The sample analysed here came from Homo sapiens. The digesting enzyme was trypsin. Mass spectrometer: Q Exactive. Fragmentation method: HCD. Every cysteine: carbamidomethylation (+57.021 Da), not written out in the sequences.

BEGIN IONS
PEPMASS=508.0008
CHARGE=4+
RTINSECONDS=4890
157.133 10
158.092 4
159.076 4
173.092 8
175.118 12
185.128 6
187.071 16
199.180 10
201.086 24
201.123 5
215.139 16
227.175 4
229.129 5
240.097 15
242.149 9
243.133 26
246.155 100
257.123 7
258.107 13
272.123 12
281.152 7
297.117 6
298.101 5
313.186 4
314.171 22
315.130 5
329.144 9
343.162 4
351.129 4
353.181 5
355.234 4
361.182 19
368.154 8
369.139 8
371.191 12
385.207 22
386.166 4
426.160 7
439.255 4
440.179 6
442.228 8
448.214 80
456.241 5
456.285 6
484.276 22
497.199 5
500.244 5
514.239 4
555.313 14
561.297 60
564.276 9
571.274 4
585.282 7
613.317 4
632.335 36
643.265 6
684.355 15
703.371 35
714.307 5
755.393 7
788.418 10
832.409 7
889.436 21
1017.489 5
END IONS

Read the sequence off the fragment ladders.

The 4+ precursor at m/z 508.0008 corresponds to a neutral mass of 2027.974 Da.

Starting from water plus a proton (19.018), the y series reads from the C-terminus:
y1 175.118: +156.100 = R
y2 246.155: +71.037 = A
y3 361.182: +115.027 = D
y4 448.214: +87.032 = S
y5 561.297: +113.083 = L/I
y6 632.335: +71.038 = A
y7 703.371: +71.036 = A
y8 832.409: +129.038 = E
y9 889.436: +57.027 = G
y10 1017.489: +128.053 = Q
Last y -> MH+ (whole peptide): 1011.49 = an unassigned stretch

b ions read from the N-terminal end; the starting point is a proton (1.007):
b2 243.133: +242.126 = a mass that would fit E + L/I, or K + N
b3 314.171: +71.038 = A
b4 385.207: +71.036 = A
b5 484.276: +99.069 = V
b6 555.313: +71.037 = A
b7 684.355: +129.042 = E
b8 755.393: +71.038 = A

The complement of y 1017.489 lies 257.11 from b 755.393: a mass that would fit A + W, or E + Q

Partial sequence: {242.126}AAVAEA{257.11}QGEAALSDAR. L stands for leucine or isoleucine, which have the same mass.

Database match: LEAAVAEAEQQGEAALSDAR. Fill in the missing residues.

242.126 Da is LE, whose residues add up to 242.127.
257.11 Da is EQ, whose residues add up to 257.101.
The peptide's calculated mass is 2027.976 Da.

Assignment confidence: confident, 99%
Annotated peaks:
AL-CO internal: 157.133
y1-NH3+: 158.092
GE-CO internal: 159.076
EA-CO internal: 173.092
y1+: 175.118
AL internal: 185.128
GE internal: 187.071
EA internal: 201.086
LS internal: 201.123
a2+: 215.139
y2-NH3+: 229.129
EQ-H2O internal: 240.097
AAV internal: 242.149
b2+: 243.133
y2+: 246.155
QQ internal: 257.123
EQ internal: 258.107
EAA internal: 272.123
y5++: 281.152
QGE-H2O internal: 297.117
AAVA internal: 313.186
b3+: 314.171
QGE internal: 315.130
AEQ internal: 329.144
y3+: 361.182
EQQ-H2O internal: 368.154
EAAV internal: 371.191
b4+: 385.207
EQQ internal: 386.166
y4+: 448.214
b5+: 484.276
y10-H2O++: 500.244
b6+: 555.313
y5+: 561.297
y11-H2O++: 564.276
y6+: 632.335
b7+: 684.355
y7+: 703.371
b8+: 755.393
y8+: 832.409
y9+: 889.436
y10+: 1017.489